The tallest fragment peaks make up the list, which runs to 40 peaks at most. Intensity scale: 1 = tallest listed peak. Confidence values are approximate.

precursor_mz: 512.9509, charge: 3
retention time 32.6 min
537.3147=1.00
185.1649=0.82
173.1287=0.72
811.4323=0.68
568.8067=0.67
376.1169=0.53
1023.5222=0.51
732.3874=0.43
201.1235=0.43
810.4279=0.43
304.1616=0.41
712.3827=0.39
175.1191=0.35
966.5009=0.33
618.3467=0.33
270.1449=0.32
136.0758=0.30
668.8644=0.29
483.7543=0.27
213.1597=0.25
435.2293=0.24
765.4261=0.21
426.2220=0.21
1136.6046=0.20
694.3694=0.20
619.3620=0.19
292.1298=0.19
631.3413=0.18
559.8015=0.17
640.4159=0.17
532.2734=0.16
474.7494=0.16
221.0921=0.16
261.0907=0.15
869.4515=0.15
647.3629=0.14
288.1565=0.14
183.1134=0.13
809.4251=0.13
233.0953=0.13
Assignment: ISTVLGPHTVVEER [very strong]
Mods: none
Chemical formula: C67H113N19O22
Theoretical neutral mass: 1535.8308 Da
Bonds covered: 12 of 13
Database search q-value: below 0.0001
Protein: Hemerythrin-like domain-containing protein (FRAAL6503, Q0RBQ8)
Residues: 49-62
Residues the ladder does not order: V11-E12
Explained peaks: [(175.1191, "y(1)"), (304.1616, "y(2)"), (532.2734, "y(4)"), (631.3413, "y(5)"), (732.3874, "y(6)"), (869.4515, "y(7)"), (435.2293, "y(7)++"), (966.5009, "y(8)"), (483.7543, "y(8)++"), (1023.5222, "y(9)"), (1136.6046, "y(10)"), (568.8067, "y(10)++"), (618.3467, "y(11)++"), (668.8644, "y(12)++"), (712.3827, "y(13)++"), (201.1235, "b(2)"), (426.2220, "y(7)-H2O++"), (474.7494, "y(8)-H2O++"), (559.8015, "y(10)-H2O++"), (183.1134, "b(2)-H2O"), (173.1287, "a(2)"), (185.1649, "int. VL-CO"), (213.1597, "int. VL"), (270.1449, "int. STV-H2O"), (288.1565, "int. STV")]

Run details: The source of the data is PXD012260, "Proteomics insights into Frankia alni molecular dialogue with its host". The sample derives from Frankia alni ACN14a. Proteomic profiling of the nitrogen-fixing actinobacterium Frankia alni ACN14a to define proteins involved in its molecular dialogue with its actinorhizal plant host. Cleaved with trypsin. What were the spectra measured on? Q Exactive.